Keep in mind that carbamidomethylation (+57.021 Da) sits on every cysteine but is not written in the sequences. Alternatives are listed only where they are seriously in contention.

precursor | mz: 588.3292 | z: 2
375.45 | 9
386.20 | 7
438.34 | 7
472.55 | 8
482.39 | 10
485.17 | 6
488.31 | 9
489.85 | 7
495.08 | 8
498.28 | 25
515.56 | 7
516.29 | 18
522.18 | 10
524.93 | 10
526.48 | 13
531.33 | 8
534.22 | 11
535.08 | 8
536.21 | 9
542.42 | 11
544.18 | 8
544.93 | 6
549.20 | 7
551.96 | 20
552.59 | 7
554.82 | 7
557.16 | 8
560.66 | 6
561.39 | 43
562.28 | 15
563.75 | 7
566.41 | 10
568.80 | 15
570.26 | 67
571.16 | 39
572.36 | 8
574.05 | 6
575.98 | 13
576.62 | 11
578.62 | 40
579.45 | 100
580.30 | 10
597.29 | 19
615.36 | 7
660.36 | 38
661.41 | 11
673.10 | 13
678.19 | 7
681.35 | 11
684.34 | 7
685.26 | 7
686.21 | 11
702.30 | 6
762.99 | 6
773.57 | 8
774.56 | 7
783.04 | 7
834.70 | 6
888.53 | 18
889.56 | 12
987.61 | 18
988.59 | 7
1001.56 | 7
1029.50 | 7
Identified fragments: 561.39 -> y5 | 660.36 -> y6 +V | 773.57 -> y7 +L | 888.53 -> y8 +D | 987.61 -> y9 +V | 544.93 -> y10^2+ +T | 516.29 -> b5 | 615.36 -> b6 +V | 702.30 -> b7 +S | 1029.50 -> b10 +VVE | 498.28 -> b5-H2O | 597.29 -> b6-H2O | 684.34 -> b7-H2O | 488.31 -> a5 | 1001.56 -> a10 | 579.45 -> parent-H2O^2+ | 562.28 -> y5 13C | 661.41 -> y6 13C | 889.56 -> y8 13C | 988.59 -> y9 13C
Plausible peptides:
1. STVDLVSVVEK | 99%
Modifications: none
Elemental formula: C51H90N12O19
Mass error: -0.6 ppm
Explained intensity: 43%
Cleavages seen: 8 of 10
Measured neutral mass: 1174.644 Da

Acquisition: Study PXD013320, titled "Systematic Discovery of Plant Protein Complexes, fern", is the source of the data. The sample was sourced from Ceratopteris richardii. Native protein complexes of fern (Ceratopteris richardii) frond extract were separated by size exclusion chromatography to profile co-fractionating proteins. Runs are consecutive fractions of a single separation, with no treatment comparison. Recorded for this sample: run type: fraction series; material: frond extract; extract: native extract, size exclusion chromatography. Peptides were generated by digestion with trypsin. Acquisition was done on Orbitrap Fusion. The fragment scans are low resolution (about ±0.5 m/z).